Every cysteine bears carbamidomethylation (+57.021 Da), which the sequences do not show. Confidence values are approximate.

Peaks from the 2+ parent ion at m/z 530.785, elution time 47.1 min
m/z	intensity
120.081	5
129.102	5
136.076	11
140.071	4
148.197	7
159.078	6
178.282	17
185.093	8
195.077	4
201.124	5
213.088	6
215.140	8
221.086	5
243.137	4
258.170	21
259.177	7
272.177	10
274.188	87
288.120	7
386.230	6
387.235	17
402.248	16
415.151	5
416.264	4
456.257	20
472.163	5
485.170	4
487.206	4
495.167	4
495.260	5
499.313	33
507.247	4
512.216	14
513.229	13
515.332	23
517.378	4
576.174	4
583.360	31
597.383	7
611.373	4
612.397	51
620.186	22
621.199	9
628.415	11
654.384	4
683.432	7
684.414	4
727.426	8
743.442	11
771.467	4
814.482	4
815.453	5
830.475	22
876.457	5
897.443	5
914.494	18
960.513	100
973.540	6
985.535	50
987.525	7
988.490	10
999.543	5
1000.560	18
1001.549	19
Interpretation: ETSDILQRV 0.99
Bonds covered: 7 of 8 | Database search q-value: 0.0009 | Species: Homo sapiens | Measured neutral mass: 1059.555 Da | Stretches of unproven order: E1-T2
Assignments: {"y2 +RV": 274.188, "y3 +Q": 402.248, "y4 +L": 515.332, "y5 +I": 628.415, "y6 +D": 743.442, "y7 +S": 830.475, "z2 +RV": 258.170, "z3 +Q": 386.230, "z4 +L": 499.313, "z5 +I": 612.397, "z6 +D": 727.426, "c8": 960.513, "y8-17": 914.494, "z2+1": 259.177, "z3+1": 387.235, "b2-18": 213.088, "b4-18": 415.151}

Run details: Organism: Homo sapiens. There was no protease digestion in this experiment. Run on Orbitrap Fusion Lumos, fragmented with EThcD.